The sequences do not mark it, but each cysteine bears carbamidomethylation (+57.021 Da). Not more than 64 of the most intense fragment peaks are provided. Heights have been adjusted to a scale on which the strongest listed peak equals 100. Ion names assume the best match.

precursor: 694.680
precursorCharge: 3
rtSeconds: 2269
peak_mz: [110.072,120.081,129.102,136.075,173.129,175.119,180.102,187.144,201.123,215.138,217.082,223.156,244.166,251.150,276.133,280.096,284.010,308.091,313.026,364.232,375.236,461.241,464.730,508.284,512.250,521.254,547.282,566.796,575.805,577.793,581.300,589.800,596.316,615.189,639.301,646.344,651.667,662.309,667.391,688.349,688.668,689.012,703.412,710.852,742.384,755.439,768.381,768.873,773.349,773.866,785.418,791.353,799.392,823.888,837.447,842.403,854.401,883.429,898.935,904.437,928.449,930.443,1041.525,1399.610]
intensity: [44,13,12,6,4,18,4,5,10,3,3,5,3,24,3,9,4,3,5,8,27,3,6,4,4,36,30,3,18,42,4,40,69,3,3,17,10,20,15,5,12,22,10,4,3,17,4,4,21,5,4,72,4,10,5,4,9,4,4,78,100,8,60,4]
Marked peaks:
110.072 → imm(H)
173.129 → int(LS-CO)
175.119 → y(1)
201.123 → int(LS)
223.156 → int(LH-CO)
251.150 → int(LH)
364.232 → int(LHI)
375.236 → y(3)
464.730 → b(9)^2
512.250 → y(9)-H2O^2
521.254 → y(9)^2
547.282 → y(5)
577.793 → y(10)^2
589.800 → b(11)^2
596.316 → b(6)-H2O
646.344 → b(12)^2
651.667 → y(18)^3
662.309 → y(6)
688.668 → precursor-H2O^3
689.012 → precursor-NH3^3
742.384 → b(7)
768.381 → b(14)^2
773.349 → y(7)-H2O
791.353 → y(7)
842.403 → y(16)^2
854.401 → b(16)^2
898.935 → y(17)^2
904.437 → y(8)
928.449 → b(9)
1041.525 → b(10)
Interpretation: (ac)-SRLSGAQADLHIEDGDSIR - 99%
Measured neutral mass: 2081.018 Da; Residues whose order the peaks leave open: S4-Q7, A8-D9, G15-D16, S17-I18

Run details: Species sampled: Homo sapiens. The spectra were recorded with HCD fragmentation.